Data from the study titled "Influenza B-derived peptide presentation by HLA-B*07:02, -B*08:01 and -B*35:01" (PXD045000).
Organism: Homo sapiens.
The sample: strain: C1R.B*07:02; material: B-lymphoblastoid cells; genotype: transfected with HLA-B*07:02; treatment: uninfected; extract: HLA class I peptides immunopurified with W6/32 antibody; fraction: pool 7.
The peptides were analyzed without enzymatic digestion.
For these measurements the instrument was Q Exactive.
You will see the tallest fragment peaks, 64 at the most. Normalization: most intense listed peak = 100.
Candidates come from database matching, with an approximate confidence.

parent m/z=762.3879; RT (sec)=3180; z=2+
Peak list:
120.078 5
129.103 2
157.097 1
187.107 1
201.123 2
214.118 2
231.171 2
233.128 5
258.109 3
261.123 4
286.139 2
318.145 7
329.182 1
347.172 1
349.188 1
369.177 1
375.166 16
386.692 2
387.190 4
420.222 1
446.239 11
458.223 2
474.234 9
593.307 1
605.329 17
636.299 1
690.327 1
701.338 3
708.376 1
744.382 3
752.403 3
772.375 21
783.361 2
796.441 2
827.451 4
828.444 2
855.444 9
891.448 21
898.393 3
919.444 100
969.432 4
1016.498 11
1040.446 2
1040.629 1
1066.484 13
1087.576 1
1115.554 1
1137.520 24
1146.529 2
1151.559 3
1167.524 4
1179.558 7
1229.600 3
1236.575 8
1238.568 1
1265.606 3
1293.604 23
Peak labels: 231.171 is y2 +VL; 605.329 is y6; 752.403 is y7 +F; 701.338 is b7; 772.375 is b8 +A; 386.692 is b8++; 919.444 is b9 +F; 1016.498 is b10 +P; 1179.558 is b11 +Y; 1236.575 is b12 +G; 1293.604 is b13 +G; 708.376 is b8-CH4SO; 855.444 is b9-CH4SO; 1229.600 is b13-CH4SO; 744.382 is a8; 891.448 is a9; 1151.559 is a11; 1265.606 is a13; 129.103 is int. GV-CO; 157.097 is int. GV; 214.118 is int. GGV; 233.128 is int. PY-CO; 261.123 is int. PY; 318.145 is int. PYG; 375.166 is int. PYGG; 474.234 is int. PYGGV; 120.078 is Imm-F
Rank 1: M(+15.99)PRAASAAFPYGGVL
Reliability: almost certain, 99%
Modified residues: oxidation on M1; Chemical formula: C69H106N18O19S; Monoisotopic mass: 1522.7602 Da; Precursor mass error: +0.7 ppm; Matched intensity: 74%; Cleavages seen: 7 of 14; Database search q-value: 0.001; Protein's organism: Homo sapiens; Measured neutral mass: 1522.761 Da